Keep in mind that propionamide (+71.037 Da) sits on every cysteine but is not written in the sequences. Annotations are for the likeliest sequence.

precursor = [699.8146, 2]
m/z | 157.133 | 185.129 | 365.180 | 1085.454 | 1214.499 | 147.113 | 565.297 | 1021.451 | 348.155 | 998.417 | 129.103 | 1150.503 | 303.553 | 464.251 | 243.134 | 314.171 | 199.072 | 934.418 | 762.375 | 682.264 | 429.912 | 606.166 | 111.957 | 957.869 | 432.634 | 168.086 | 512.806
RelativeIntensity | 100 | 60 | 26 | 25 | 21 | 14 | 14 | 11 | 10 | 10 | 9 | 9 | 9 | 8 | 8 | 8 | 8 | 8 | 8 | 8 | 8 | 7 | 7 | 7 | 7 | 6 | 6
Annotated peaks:
147.113 → y1
365.180 → y2
464.251 → y3
565.297 → y4
998.417 → y8
1085.454 → y9
1214.499 → y10
185.129 → b2
314.171 → b3
129.103 → y1-H2O
348.155 → y2-NH3
762.375 → y6-CH4SO
1021.451 → y9-CH4SO
1150.503 → y10-CH4SO
157.133 → a2
243.134 → internal-LE
Proposed peptides:
#1 ALESGDM(+15.99)NTVW(+31.99)K 90%
Modified residues: oxidation on M7 and dioxidation on W11; Share of listed intensity explained: 81%; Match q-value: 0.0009; Species: Bos taurus; Residues the ladder does not order: A1-L2, G5-N8

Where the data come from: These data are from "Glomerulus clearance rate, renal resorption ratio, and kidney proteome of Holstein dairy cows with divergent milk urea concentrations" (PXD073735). The sample originates from Bos taurus. Experimental condition: strain: German Holstein; material: kidney cortex and medulla; medium: total mixed ration, 15% crude protein. Digestion protease: trypsin. The spectra were recorded on Q Exactive HF.